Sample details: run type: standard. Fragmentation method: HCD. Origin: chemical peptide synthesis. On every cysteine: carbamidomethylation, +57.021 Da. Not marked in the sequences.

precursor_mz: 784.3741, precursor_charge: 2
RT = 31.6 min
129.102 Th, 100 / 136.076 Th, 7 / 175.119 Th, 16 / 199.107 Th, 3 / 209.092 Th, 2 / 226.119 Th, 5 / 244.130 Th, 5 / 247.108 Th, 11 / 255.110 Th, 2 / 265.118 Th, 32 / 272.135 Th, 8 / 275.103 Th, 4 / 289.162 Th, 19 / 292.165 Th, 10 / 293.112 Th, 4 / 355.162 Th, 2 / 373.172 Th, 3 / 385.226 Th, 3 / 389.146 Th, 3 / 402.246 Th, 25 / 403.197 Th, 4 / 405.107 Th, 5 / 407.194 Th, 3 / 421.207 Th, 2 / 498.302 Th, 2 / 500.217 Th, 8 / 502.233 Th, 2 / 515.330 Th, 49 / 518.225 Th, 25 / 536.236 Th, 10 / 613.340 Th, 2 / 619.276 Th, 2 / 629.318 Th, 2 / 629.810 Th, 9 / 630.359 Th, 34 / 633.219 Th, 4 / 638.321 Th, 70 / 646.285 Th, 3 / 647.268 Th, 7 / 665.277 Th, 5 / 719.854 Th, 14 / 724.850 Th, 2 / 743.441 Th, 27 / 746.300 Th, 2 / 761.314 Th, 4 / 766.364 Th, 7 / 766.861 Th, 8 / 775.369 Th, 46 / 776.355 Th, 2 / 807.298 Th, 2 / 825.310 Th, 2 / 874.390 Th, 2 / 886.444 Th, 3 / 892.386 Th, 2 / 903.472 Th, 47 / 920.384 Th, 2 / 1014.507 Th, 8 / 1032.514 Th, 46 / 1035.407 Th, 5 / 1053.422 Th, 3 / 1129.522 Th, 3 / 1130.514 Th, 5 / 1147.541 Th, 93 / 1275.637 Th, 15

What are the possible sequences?
EYKDECLDIINR (almost certain)

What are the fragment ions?
* 175.12 = y1
* 289.16 = y2
* 402.25 = y3
* 515.33 = y4
* 630.36 = y5
* 743.44 = y6
* 903.47 = y7
* 1032.51 = y8
* 1147.54 = y9
* 1275.64 = y10
* 638.32 = y10²⁺
* 719.85 = y11²⁺
* 293.11 = b2
* 421.21 = b3
* 536.24 = b4
* 665.28 = b5
* 825.31 = b6
* 1053.42 = b8
* 272.14 = y2-NH3
* 498.30 = y4-NH3
* 886.44 = y7-NH3
* 1014.51 = y8-H2O
* 1129.52 = y9-H2O
* 1130.51 = y9-NH3
* 629.32 = y10-H2O²⁺
* 629.81 = y10-NH3²⁺
* 275.10 = b2-H2O
* 403.20 = b3-H2O
* 518.23 = b4-H2O
* 647.27 = b5-H2O
* 807.30 = b6-H2O
* 920.38 = b7-H2O
* 1035.41 = b8-H2O
* 265.12 = a2
* 775.37 = precursor-H2O²⁺
* 244.13 = internal KD
* 292.17 = internal YK
* 355.16 = internal KDE-H2O
* 373.17 = internal KDE
* 389.15 = internal CLD
* 405.11 = internal DEC
* 407.19 = internal YKD
* 502.23 = internal CLDI
* 136.08 = Imm-Y

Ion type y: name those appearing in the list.
y1, y2, y3, y4, y5, y6, y7, y8, y9, y10 and y11.

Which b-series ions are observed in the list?
b2, b3, b4, b5, b6 and b8.

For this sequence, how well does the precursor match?
The calculated m/z equals 784.3747; accordingly, the error equals -0.7 ppm.

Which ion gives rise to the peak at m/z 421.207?
The signal at m/z 421.207 corresponds to b3, namely the first 3 residues (EYK), charge 1+.